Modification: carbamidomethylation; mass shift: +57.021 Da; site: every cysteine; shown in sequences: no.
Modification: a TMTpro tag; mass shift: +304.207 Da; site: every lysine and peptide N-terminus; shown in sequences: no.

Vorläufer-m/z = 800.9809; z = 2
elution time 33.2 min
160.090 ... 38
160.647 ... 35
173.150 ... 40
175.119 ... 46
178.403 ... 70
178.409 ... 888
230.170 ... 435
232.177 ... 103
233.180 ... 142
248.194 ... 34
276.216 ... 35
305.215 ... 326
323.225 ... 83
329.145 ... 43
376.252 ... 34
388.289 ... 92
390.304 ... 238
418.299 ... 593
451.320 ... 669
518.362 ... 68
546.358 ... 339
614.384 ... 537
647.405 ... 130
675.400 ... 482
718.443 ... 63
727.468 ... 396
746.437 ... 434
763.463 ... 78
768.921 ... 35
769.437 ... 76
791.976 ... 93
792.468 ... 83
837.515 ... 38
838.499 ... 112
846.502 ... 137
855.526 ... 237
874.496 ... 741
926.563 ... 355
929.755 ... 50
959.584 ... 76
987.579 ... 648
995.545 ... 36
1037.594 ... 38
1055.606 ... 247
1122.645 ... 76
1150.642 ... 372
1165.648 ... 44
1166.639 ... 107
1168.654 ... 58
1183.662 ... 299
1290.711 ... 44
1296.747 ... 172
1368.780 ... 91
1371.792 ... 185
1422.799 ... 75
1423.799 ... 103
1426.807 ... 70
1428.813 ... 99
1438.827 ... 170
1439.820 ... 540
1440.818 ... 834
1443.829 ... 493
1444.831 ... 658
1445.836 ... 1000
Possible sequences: {"LQEAQLYK": "secure, 99%"}
Theoretical neutral mass: 1599.9481 Da
Mass error: -0.6 ppm
Matched intensity: 54%
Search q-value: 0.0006
Precursor neutral mass: 1599.947 Da
Residues the ladder does not order: none
Matched peaks: b5 at 874.50, y1 at 451.32, b6 at 987.58, b1 at 418.30, y2 at 614.38, b3 at 675.40, b4 at 746.44, y3 at 727.47, b7 at 1150.64, y5 at 926.56, b2 at 546.36, cleaved tag at 305.22, y7 at 1183.66, y6 at 1055.61, a1 at 390.30, y4 at 855.53, a5 at 846.50, a3 at 647.41, y4-NH3 at 838.50, y7-NH3 at 1166.64, p-H2O(2+) at 791.98, p-NH3(2+) at 792.47, a6 at 959.58, a7 at 1122.65, a2 at 518.36, a4 at 718.44, y7-H2O at 1165.65, int QEA at 329.15, y6-H2O at 1037.59, y4-H2O at 837.52

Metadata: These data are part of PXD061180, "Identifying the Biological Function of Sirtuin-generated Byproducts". organism=Homo sapiens. The sample: strain: HCT116; material: cell lysate; extract: soluble fraction after 48-58 °C heat gradient; multiplexed treatments: water control, O-acetyl-ADP-ribose, ADP-ribose, nicotinamide, NAD, AMP (1 mM each). Protein digestion was performed with trypsin. Which instrument and fragmentation? Orbitrap Fusion Lumos and HCD.